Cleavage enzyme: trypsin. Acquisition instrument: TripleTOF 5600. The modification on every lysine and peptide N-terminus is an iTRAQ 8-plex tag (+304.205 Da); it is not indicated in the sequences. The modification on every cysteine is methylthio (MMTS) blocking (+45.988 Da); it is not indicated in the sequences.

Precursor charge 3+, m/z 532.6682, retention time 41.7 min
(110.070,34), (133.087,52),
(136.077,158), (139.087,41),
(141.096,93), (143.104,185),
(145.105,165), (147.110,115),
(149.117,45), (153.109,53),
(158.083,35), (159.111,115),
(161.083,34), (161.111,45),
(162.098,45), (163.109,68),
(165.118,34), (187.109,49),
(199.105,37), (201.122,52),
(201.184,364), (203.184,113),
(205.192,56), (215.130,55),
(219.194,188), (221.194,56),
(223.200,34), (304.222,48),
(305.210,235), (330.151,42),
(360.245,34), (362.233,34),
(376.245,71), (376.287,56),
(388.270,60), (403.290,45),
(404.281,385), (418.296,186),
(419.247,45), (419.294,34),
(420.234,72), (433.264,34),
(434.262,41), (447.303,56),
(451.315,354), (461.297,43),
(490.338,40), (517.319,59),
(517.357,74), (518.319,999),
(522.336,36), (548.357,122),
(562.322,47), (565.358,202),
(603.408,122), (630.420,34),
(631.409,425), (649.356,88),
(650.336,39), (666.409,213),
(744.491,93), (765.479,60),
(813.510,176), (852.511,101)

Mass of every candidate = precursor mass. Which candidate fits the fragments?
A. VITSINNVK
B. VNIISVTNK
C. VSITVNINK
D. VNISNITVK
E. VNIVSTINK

Choice B, VNIISVTNK. The b and y ion matches total 3 for A, 9 for B, 3 for C, 4 for D and 5 for E.

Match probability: 0.99
Fragment annotation: [(159.11, "internal SV-CO"), (187.11, "internal SV"), (201.12, "internal IS"), (305.21, "whole tag"), (376.29, "a1"), (404.28, "b1"), (451.32, "y1"), (490.34, "a2"), (518.32, "b2"), (565.36, "y2"), (603.41, "a3"), (631.41, "b3"), (666.41, "y3"), (744.49, "b4"), (765.48, "y4"), (813.51, "b5-H2O"), (852.51, "y5")]